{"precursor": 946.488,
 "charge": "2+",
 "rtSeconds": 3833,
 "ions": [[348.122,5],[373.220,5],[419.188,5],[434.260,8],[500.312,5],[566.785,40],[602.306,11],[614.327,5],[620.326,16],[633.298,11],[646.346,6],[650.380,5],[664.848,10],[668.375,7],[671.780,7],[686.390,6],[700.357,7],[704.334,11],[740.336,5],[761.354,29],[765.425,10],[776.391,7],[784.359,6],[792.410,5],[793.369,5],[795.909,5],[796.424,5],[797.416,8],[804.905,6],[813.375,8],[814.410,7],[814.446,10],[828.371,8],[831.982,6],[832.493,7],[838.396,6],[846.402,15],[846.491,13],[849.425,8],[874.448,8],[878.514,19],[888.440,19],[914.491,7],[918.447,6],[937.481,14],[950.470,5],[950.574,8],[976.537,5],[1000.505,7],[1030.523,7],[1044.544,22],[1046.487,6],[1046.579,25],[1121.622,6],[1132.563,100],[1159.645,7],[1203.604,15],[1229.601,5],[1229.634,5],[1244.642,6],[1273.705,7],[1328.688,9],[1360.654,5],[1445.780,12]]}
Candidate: VEAM(+15.99)ATNIAELLGESLSK
Confidence: 90%
Mods: oxidation on M4
Elemental formula: C80H138N20O30S
Monoisotopic mass: 1890.9608 Da
Matched intensity: 24%
Cleavages seen: 7 of 17
Observed mass: 1890.961 Da
Labelled peaks: 348.12 [internal EAM(+15.99)] | 434.26 [y4] | 602.31 [y6-18] | 620.33 [y6] | 846.40 [b8] | 846.49 [y8] | 888.44 [y17-17(2+)] | 914.49 [parent-64(2+)] | 937.48 [parent-18(2+)] | 1046.49 [b10] | 1046.58 [y10] | 1159.65 [y11] | 1273.71 [y12] | 1445.78 [y14]

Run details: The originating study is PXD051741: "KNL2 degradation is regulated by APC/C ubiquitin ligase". The sample under study is from Arabidopsis thaliana. Experimental condition: extract: IgG bead affinity purification, in-gel tryptic digest. Proteins were digested with trypsin. Acquisition instrument: maXis.